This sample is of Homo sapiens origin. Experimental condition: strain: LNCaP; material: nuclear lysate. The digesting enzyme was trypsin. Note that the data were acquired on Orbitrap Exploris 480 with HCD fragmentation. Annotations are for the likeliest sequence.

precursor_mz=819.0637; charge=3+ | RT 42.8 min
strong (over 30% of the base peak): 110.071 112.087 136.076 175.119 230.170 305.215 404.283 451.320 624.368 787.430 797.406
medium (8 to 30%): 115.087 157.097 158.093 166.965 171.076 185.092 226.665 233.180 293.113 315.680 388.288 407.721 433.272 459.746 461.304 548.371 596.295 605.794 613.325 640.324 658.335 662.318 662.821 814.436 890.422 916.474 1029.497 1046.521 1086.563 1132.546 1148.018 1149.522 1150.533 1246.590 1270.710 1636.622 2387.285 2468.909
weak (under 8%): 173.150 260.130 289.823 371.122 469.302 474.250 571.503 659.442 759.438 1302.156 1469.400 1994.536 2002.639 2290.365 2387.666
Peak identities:
  136.076 Imm-Y
  175.119 y1
  624.368 b3
  797.406 y7-NH3
  305.215 tag ion
  404.283 b1
  787.430 b4
  112.087 Imm-R-NH3
  814.436 y7
  1132.546 b7
  1029.497 y9-NH3
  461.304 b2
  613.325 y5-NH3
  916.474 b5
  407.721 y7++
  662.821 y11++ iso1
  158.093 y1-NH3
  1246.590 b8
  315.680 y5++
  640.324 internal PSPAMR
  293.113 internal YE
  662.318 y11++
  185.092 internal PS
  1046.521 y9
  596.295 y10-H2O++
  157.097 internal PS-CO
  759.438 a4
Proposed sequence: [TMTpro]-VGYYETDNYTMPSPAMRR
Confidence in the match: very strong, 99%
Runners-up: none in contention
Modified residues: a TMTpro tag on the N-terminus; Formula: C101[13C]7H164N26[15N]2O33S2; Precursor mass error: +2.4 ppm; Cleavages seen: 11 of 17; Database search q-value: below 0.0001; Neutral mass: 2454.169 Da; Residues whose order the peaks leave open: T6-D7, T10-M11, P12-S13, P14-R17